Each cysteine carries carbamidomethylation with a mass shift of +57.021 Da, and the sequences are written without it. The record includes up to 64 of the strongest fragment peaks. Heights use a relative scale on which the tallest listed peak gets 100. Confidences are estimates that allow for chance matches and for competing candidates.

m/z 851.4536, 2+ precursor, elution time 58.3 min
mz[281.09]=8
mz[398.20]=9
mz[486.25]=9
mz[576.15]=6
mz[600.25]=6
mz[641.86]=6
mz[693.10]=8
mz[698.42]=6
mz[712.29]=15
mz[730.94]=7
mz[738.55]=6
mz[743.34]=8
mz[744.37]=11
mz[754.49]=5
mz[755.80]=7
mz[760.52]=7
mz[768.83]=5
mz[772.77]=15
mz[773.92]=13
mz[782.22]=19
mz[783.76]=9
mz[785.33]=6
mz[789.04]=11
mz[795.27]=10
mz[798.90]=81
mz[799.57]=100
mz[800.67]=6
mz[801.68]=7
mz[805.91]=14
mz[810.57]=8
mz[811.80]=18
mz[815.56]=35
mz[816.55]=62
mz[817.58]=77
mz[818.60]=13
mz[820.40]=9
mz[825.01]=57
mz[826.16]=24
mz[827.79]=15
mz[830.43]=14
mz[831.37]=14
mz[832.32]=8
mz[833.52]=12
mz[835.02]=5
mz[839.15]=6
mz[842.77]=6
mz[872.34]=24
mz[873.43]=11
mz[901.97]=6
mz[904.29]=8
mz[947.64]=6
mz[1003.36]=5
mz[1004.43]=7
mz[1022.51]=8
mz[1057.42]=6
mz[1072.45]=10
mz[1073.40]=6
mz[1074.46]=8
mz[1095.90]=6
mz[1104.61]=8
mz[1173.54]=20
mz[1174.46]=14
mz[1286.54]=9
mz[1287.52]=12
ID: not identified
Measured neutral mass: 1700.893 Da

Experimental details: Experimental condition: material: liver. Proteolysis was carried out with trypsin. MS2 fragmentation method: CID. Expect fragment mass errors of up to 0.5 m/z.